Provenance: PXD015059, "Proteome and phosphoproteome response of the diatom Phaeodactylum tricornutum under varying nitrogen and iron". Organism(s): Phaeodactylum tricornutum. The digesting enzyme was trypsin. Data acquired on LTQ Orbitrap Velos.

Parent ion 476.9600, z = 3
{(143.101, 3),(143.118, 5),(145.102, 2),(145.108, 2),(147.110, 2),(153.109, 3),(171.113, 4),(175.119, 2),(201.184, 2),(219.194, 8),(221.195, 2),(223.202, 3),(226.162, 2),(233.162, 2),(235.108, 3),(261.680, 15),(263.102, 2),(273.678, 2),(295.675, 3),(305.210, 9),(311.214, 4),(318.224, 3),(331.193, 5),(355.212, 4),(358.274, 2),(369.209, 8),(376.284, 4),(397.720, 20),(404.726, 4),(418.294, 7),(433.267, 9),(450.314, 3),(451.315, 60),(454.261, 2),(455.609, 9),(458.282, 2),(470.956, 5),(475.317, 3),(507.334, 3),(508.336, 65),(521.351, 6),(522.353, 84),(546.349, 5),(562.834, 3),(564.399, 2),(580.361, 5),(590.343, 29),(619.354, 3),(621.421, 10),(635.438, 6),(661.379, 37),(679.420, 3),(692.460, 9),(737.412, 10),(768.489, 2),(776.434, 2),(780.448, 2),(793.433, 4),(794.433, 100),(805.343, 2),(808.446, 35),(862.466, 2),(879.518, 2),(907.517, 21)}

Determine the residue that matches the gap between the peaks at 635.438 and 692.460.
The step is 57.022; glycine (G) has residue mass 57.021 and matches it.

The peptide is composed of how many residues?
Number of residues: 8.

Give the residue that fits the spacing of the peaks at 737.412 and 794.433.
It works out to 57.021, which fits glycine (G) (residue mass 57.021).

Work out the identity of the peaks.
y1 +K[iTRAQ8plex] 451.32, y1(2+) 226.16, y2 +A 522.35, y2(2+) 261.68, y3 +L 635.44, y3(2+) 318.22, y4 +G 692.46, b1 +[iTRAQ8plex]-L 418.29, b2 +G 475.32, b3 +D 590.34, b4 +F 737.41, b5 +G 794.43, b6 +L 907.52, a6 879.52, precursor-H2O(3+) 470.96, int GL-CO 143.12, int GL 171.11, int DF-CO 235.11, int DF 263.10, cleaved tag 305.21

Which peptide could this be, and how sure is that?
[iTRAQ8plex]-LGDFGLAK[iTRAQ8plex]
Match probability: 0.99

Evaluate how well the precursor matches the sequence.
The calculated value is m/z 476.9605, and the resulting error is -1.1 ppm.